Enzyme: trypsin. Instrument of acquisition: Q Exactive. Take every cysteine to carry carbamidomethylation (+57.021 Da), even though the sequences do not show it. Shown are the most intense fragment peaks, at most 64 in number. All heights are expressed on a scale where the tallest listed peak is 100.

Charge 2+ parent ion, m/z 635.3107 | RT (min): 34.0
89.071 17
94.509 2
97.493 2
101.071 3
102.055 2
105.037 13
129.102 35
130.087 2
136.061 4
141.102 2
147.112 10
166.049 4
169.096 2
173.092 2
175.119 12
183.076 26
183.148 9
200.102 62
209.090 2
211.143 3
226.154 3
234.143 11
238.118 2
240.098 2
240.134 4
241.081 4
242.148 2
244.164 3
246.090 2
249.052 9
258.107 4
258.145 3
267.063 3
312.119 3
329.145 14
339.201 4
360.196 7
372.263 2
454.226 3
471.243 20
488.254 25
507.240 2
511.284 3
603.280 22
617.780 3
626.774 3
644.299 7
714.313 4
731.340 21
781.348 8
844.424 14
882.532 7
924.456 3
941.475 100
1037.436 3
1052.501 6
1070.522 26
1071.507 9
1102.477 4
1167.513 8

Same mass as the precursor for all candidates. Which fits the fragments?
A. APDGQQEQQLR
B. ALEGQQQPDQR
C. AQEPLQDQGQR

C - AQEPLQDQGQR.

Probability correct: 99%
Assigned peaks: 941.475: y8; 200.102: b2; 183.076: b2-NH3; 1070.522: y9; 488.254: y4; 603.280: y5; 731.340: y6; 471.243: y8++; 329.145: b3; 844.424: y7; 175.119: y1; 183.148: internal PL-CO; 360.196: y3; 1052.501: y9-H2O; 258.107: internal QE; 714.313: y6-NH3; 339.201: internal PLQ; 101.071: immonium Q; 312.119: b3-NH3; 211.143: internal PL; 454.226: internal PLQD; 924.456: y8-NH3; 242.148: internal LQ; 240.098: internal QE-H2O; 102.055: immonium E